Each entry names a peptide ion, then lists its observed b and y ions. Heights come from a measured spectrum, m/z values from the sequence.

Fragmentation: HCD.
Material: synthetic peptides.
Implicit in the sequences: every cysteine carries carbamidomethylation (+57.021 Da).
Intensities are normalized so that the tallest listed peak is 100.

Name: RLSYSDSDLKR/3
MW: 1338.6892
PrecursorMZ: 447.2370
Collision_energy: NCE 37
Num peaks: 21
175.119 87 y(1)
208.653 43 y(3)++
266.166 10 y(4)++
270.192 23 b(2)
303.214 67 y(2)
304.164 2 b(5)++
309.682 22 y(5)++
357.224 100 b(3)
367.196 3 y(6)++
410.712 2 y(7)++
416.298 99 y(3)
520.288 70 b(4)
531.325 50 y(4)
607.320 25 b(5)
618.357 63 y(5)
722.347 63 b(6)
733.384 32 y(6)
809.379 4 b(7)
820.416 19 y(7)
924.406 19 b(8)
983.479 1 y(8)

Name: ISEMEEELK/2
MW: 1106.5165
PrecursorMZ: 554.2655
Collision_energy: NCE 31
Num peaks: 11
147.113 13 y(1)
201.123 22 b(2)
260.197 11 y(2)
330.166 3 b(3)
389.239 7 y(3)
518.282 12 y(4)
647.325 16 y(5)
778.365 32 y(6)
848.334 3 b(7)
907.408 47 y(7)
994.440 100 y(8)

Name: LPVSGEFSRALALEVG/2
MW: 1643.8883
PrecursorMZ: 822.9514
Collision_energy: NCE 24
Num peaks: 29
175.108 6 y(2)
211.144 8 b(2)
304.150 7 y(3)
310.213 6 b(3)
397.245 3 b(4)
417.234 4 y(4)
488.271 4 y(5)
522.777 1 b(10)++
579.319 5 b(11)++
583.309 3 b(6)
601.356 1 y(6)
614.838 20 b(12)++
671.380 18 b(13)++
730.377 1 b(7)
735.901 100 b(14)++
766.409 9 y(15)++
785.435 51 b(15)++
915.526 3 y(9)
973.510 2 b(9)
1044.547 3 b(10)
1062.594 3 y(10)
1157.631 11 b(11)
1191.637 2 y(11)
1228.668 11 b(12)
1248.658 5 y(12)
1335.690 10 y(13)
1341.753 12 b(13)
1434.759 4 y(14)
1470.795 5 b(14)

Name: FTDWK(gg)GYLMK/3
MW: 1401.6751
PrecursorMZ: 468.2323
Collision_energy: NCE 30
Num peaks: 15
147.113 38 y(1)
249.123 17 b(2)
278.153 38 y(2)
364.150 18 b(3)
391.237 23 y(3)
396.687 2 b(5)++
427.234 4 y(6)++
520.273 26 y(7)++
550.230 5 b(4)
554.301 13 y(4)
577.787 5 y(8)++
611.322 100 y(5)
628.311 7 y(9)++
853.460 18 y(6)
1039.539 5 y(7)

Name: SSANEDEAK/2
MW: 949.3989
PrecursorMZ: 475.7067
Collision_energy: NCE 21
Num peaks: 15
147.113 8 y(1)
175.071 50 b(2)
218.150 10 y(2)
246.108 4 b(3)
347.193 1 y(3)
353.156 2 y(6)++
360.151 5 b(4)
388.675 22 y(7)++
432.191 18 y(8)++
462.219 16 y(4)
489.194 2 b(5)
591.262 20 y(5)
705.305 53 y(6)
776.342 100 y(7)
863.374 8 y(8)

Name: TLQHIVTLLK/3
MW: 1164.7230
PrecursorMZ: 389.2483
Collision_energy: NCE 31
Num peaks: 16
147.113 36 y(1)
187.144 100 y(3)++
215.139 16 b(2)
260.197 24 y(2)
343.198 2 b(3)
373.281 7 y(3)
412.274 19 y(7)++
474.329 19 y(4)
480.257 9 b(4)
532.845 2 y(9)++
573.397 22 y(5)
593.341 5 b(5)
686.481 19 y(6)
692.409 5 b(6)
793.457 1 b(7)
823.540 9 y(7)

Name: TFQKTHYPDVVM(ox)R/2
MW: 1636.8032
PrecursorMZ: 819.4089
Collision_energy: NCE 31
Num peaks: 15
175.119 34 y(1)
249.123 28 b(2)
377.182 28 b(3)
505.277 14 b(4)
520.291 38 y(4)
606.325 38 b(5)
631.322 31 y(10)++
732.371 100 y(6)
743.383 24 b(6)
895.434 59 y(7)
906.447 55 b(7)
1118.526 24 b(9)
1133.541 52 y(9)
1261.636 17 y(10)
1316.663 21 b(11)

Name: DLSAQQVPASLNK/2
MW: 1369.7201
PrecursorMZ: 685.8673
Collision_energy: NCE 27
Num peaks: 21
147.113 2 y(1)
229.118 16 b(2)
261.156 9 y(2)
316.150 11 b(3)
374.240 4 y(3)
387.187 4 b(4)
461.272 7 y(4)
492.777 6 y(9)++
515.246 7 b(5)
528.296 2 y(10)++
532.309 2 y(5)
571.812 4 y(11)++
629.362 100 y(6)
643.305 10 b(6)
728.430 28 y(7)
742.373 16 b(7)
856.489 30 y(8)
984.547 18 y(9)
997.495 1 b(10)
1055.584 12 y(10)
1142.616 12 y(11)

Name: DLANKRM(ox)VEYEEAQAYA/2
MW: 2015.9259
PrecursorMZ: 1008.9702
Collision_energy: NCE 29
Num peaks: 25
229.118 23 b(2)
253.118 21 y(2)
300.155 12 b(3)
324.155 5 y(3)
414.198 3 b(4)
452.214 9 y(4)
523.251 4 y(5)
537.274 3 b(9)++
618.806 3 b(10)++
683.327 16 b(11)++
698.394 5 b(6)
747.848 31 b(12)++
783.367 49 b(13)++
845.430 5 b(7)
847.396 100 b(14)++
859.396 3 y(14)++
882.915 87 b(15)++
944.498 11 b(8)
951.457 5 y(16)++
964.446 27 b(16)++
1073.541 16 b(9)
1236.604 9 b(10)
1365.647 5 b(11)
1494.689 4 b(12)
1565.726 3 b(13)